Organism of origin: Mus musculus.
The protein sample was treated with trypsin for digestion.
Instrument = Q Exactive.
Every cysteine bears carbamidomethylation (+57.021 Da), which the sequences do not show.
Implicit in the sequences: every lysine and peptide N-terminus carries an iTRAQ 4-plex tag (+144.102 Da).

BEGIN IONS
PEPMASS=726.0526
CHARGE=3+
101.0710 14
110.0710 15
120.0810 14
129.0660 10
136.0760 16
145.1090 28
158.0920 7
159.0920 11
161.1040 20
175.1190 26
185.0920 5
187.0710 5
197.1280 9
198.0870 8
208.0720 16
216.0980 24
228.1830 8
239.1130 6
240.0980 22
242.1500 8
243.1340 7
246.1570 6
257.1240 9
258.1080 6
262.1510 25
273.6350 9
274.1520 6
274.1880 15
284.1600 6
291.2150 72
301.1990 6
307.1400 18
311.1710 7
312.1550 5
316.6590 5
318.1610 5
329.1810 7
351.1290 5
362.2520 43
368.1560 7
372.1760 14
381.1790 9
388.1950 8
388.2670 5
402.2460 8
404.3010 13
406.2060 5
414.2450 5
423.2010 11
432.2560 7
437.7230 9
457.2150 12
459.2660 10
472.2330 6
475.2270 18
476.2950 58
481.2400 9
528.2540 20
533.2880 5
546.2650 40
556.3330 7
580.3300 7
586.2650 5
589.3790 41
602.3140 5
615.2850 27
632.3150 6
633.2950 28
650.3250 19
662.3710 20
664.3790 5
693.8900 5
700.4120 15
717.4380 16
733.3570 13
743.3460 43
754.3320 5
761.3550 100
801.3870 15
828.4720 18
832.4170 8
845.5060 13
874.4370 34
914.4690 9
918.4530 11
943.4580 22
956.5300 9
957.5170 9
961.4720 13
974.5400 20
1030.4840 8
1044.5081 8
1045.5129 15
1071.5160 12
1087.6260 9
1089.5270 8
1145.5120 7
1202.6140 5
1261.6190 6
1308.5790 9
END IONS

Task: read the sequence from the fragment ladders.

The neutral mass calculated from the precursor m/z 726.0526 and charge 3+ is 2175.136 Da.

y-ion series, C-terminus onward, starting at 19.018 (water plus a proton):
y1 291.2150: +272.1972 = K(+144.10)
y2 362.2520: +71.0370 = A
y3 476.2950: +114.0430 = N
y4 589.3790: +113.0840 = L/I
y5 717.4380: +128.0590 = Q
y7 974.5400: +257.1020 = possibly A + W, or C(+57.02) + P, or E + Q (order not shown)
y8 1087.6260: +113.0860 = L/I
What is left from the last y ion to MH+: 1088.52 = residues left unassigned

With a proton (1.007) as the starting point, the b ladder from the N-terminus reads:
b1 274.1520: +273.1447 = E with the terminal +144.10
b2 388.1950: +114.0430 = N
b3 475.2270: +87.0320 = S
b4 546.2650: +71.0380 = A
b5 633.2950: +87.0300 = S
b6 761.3550: +128.0600 = Q
b7 874.4370: +113.0820 = L/I
b8 961.4720: +87.0350 = S
b9 1089.5270: +128.0550 = Q
b10 1202.6140: +113.0870 = L/I

What the steps support is ENSASQLSQL(257.1020 Da)QLNAK; they leave the rest open. L = Leu or Ile.

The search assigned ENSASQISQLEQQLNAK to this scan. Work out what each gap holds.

EQ accounts for the 257.1020 gap (calc. 257.101).
Peptide mass: 2175.138 Da (calculated).

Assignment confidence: 0.99
Fragment annotation:
b6 761.3550
y1 291.2150
y3 476.2950
b6-18 743.3460
y2 362.2520
y4 589.3790
b4 546.2650
b7 874.4370
b5 633.2950
cleaved tag 145.1090
b5-18 615.2850
internal SQ 216.0980
b8-18 943.4580
internal EQ-18 240.0980
b4-18 528.2540
y7 974.5400
b3 475.2270
y6-17 828.4720
y5 717.4380
y1-17 274.1880
y5-17 700.4120
immonium Q 101.0710
a6 733.3570
b8 961.4720
b9-18 1071.5160
b3-18 457.2150
y3-17 459.2660
y8 1087.6260
internal QQ 257.1240
y7-18 956.5300
y7-17 957.5170
b9 1089.5270
b2 388.1950
internal SQ-18 198.0870
internal QI 242.1500
internal LE 243.1340
internal SQI-18 311.1710
internal SQI 329.1810
b1 274.1520
a1 246.1570
internal EQ 258.1080
b10 1202.6140